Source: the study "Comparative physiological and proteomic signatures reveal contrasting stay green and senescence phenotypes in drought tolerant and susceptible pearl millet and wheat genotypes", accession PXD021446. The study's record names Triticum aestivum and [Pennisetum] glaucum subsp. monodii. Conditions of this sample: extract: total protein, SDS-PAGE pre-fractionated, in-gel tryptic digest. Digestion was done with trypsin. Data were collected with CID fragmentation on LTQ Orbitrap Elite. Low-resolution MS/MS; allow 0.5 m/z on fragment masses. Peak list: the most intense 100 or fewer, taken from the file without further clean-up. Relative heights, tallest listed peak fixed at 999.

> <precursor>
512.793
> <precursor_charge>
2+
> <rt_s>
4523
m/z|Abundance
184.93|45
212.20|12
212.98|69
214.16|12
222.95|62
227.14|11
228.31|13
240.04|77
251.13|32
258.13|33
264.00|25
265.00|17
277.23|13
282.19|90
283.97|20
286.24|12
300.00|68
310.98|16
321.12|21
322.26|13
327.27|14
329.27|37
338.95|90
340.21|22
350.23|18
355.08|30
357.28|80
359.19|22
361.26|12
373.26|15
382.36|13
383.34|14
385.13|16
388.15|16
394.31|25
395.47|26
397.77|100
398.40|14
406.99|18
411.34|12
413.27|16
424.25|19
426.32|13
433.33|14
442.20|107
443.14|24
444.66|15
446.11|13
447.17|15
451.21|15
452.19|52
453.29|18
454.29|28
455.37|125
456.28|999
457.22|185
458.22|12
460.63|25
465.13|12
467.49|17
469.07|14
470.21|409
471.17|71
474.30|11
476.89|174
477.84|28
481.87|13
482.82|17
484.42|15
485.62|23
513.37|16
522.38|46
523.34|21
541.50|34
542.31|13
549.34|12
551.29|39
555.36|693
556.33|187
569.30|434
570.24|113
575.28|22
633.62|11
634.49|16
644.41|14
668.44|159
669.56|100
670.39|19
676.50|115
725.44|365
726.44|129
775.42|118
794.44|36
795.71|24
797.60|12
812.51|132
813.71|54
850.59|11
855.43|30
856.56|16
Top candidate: DPSGLVPIAR - 99%
Molecular formula: C45H77N13O14
Calculated mass: 1023.5713 Da
Intensity explained: 69%
Measured neutral mass: 1023.571 Da
Order taken from the database: I8-R10
Explained peaks:
y4	456.28
y5	555.36
b6	569.30
b5	470.21
y7	725.44
y5 M+1	556.33
y4 M+1	457.22
y6	668.44
y8	812.51
y7 M+1	726.44
y9^2	455.37
b6 M+1	570.24
a5	442.20
y8-18^2	397.77
b3-18	282.19
b4	357.28
b5 M+1	471.17
b2	212.98
b3	300.00
b5-18	452.19
b6-18	551.29
y8-18	794.44
y3	359.19
b5-18 M+1	453.29